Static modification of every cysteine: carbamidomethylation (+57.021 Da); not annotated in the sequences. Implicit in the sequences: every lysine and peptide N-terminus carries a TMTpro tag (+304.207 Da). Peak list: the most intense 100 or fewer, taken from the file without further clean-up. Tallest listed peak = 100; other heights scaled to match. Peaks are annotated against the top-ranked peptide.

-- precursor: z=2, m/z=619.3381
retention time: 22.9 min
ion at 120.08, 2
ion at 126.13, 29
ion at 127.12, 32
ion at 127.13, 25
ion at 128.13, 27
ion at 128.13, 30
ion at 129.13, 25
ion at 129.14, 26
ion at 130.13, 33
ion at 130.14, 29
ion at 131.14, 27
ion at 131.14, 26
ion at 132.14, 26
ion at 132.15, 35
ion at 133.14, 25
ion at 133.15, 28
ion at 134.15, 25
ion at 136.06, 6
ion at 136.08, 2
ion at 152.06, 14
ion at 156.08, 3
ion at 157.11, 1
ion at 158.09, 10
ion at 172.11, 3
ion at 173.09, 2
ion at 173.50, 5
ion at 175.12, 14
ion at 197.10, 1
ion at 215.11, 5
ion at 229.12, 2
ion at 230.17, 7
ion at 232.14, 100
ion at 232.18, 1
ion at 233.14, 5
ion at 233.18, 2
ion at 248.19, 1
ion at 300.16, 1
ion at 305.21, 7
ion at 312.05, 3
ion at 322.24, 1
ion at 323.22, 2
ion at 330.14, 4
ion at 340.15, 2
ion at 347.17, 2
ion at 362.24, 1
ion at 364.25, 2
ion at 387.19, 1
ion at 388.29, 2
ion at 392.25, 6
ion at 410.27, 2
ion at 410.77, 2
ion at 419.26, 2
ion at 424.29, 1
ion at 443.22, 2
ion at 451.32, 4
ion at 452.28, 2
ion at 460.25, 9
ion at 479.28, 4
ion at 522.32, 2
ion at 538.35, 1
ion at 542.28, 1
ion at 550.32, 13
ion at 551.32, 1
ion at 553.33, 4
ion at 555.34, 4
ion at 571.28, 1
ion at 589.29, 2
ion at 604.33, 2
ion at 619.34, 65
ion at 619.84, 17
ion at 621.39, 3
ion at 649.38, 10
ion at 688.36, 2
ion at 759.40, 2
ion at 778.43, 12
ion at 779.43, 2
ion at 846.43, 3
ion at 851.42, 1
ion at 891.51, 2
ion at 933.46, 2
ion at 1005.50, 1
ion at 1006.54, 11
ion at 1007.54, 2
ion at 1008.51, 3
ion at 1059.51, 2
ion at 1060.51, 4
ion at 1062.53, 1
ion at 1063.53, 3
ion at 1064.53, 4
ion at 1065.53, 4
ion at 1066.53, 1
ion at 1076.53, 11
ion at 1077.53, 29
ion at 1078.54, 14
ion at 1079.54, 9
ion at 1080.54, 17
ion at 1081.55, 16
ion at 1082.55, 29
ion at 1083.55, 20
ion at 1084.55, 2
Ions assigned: 175.12 -> y1+, 232.14 -> y2+, 347.17 -> y3+, 460.25 -> y4+, 589.29 -> y5+, 688.36 -> y6+, 759.40 -> y7+, 846.43 -> y8+, 392.25 -> b1+, 479.28 -> b2+, 550.32 -> b3+, 649.38 -> b4+, 778.43 -> b5+, 891.51 -> b6+, 1006.54 -> b7+, 157.11 -> y1-H2O+, 158.09 -> y1-NH3+, 215.11 -> y2-NH3+, 330.14 -> y3-NH3+, 443.22 -> y4-NH3+, 571.28 -> y5-H2O+, 364.25 -> a1+, 522.32 -> a3+, 621.39 -> a4+, 619.34 -> parent++, 229.12 -> VE internal, 300.16 -> AVE internal, 387.19 -> SAVE internal, 305.21 -> tag ion, 126.13 -> reporter ion, 127.12 -> reporter ion, 127.13 -> reporter ion, 128.13 -> reporter ion, 128.13 -> reporter ion, 129.13 -> reporter ion, 129.14 -> reporter ion, 130.13 -> reporter ion, 130.14 -> reporter ion, 131.14 -> reporter ion, 131.14 -> reporter ion, 132.14 -> reporter ion, 132.15 -> reporter ion, 133.14 -> reporter ion, 133.15 -> reporter ion, 134.15 -> reporter ion, 233.14 -> y2+ isotope, 551.32 -> b3+ isotope, 619.84 -> parent++ isotope, 779.43 -> b5+ isotope, 1007.54 -> b7+ isotope
Best candidate: SSAVELDGR, confident, 99%
Mods: only the fixed ones
Theoretical neutral mass: 1236.6635 Da
Explained intensity: 75%
Cleavages seen: 8 of 8
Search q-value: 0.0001
Taxon: Rattus norvegicus

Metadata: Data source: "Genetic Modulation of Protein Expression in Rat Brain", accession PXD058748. Sample source (organism): Rattus norvegicus. Conditions of this sample: material: whole brain. Proteins were subjected to digestion with trypsin. Instrument and fragmentation method: Orbitrap Fusion, HCD.